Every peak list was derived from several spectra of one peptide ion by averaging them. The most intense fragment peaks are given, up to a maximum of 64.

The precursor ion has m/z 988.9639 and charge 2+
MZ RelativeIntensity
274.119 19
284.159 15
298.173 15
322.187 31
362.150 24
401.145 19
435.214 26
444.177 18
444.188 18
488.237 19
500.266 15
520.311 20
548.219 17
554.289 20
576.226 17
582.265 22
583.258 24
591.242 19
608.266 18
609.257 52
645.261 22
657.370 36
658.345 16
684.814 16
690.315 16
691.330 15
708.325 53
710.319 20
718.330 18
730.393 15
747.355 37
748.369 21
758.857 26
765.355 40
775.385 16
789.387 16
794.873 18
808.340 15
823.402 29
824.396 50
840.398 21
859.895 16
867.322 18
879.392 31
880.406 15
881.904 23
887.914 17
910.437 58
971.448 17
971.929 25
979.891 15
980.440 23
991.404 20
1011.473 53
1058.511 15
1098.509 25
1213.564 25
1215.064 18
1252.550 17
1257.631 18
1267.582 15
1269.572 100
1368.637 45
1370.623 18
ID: AMASTFVGNSTSIQEMFR
Estimated probability: 0.99
Also possible: nothing close
Mods: none
Labelled peaks: 274.119 b3, 322.187 y2, 435.214 y3-H2O, 444.188 b5-H2O, 582.265 y4, 609.257 b6, 684.814 y12 2+, 690.315 b7-H2O, 708.325 b7, 710.319 y5, 765.355 b8, 823.402 y6, 879.392 b9, 880.406 b9 isotope, 887.914 y16 2+, 910.437 y7, 980.440 prec-NH3 2+, 1011.473 y8, 1098.509 y9, 1252.550 y11-NH3, 1267.582 b13, 1269.572 y11, 1368.637 y12

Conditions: The specimen is from Zea mays. The spectra were recorded with CID fragmentation.